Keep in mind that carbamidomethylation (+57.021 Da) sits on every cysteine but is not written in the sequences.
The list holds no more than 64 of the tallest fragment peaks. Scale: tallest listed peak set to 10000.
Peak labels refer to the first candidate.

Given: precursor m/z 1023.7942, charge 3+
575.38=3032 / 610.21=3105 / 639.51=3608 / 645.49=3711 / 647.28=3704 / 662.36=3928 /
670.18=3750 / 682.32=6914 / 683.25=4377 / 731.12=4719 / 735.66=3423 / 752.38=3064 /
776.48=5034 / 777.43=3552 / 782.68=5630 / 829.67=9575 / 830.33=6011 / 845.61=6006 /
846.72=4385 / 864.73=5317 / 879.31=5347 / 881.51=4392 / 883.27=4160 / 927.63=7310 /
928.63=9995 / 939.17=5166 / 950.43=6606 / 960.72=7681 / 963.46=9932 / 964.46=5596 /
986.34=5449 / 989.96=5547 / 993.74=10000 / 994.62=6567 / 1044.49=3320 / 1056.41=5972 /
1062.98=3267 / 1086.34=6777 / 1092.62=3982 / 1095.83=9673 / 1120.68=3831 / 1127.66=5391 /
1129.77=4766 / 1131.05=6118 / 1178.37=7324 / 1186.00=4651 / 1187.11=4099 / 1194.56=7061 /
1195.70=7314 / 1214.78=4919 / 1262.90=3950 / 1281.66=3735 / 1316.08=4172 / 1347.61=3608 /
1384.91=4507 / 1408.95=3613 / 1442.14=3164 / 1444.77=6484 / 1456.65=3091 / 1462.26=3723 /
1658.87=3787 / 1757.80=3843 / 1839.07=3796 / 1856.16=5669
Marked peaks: 682.32 -> y6 | 927.63 -> y9 | 1056.41 -> y10 | 1127.66 -> y11 | 1214.78 -> y12 | 1384.91 -> y26++ | 647.28 -> b6 | 881.51 -> b8 | 1281.66 -> b12 | 1444.77 -> b13 | 829.67 -> b15++ | 879.31 -> b16++ | 928.63 -> b17++ | 1462.26 -> b28++ | 1194.56 -> b11 or b23++
Likeliest peptide: TSLTEDFSPESSYNVVVSAEGSTGTDDFK [very likely]
Modified residues: none
Formula: C131H197N31O54
Error: -0.5 ppm
Explained intensity: 27%
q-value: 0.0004
Measured neutral mass: 3068.361 Da

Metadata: Sample from Populus tremula x Populus alba. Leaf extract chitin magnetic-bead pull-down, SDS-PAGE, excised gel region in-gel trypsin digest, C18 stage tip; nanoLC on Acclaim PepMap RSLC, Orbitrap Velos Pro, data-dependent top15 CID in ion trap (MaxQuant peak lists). Enzyme used for proteolysis: trypsin. For these measurements the instrument was LTQ Orbitrap Velos. Fragments were measured at unit resolution, so match them within 0.5 m/z.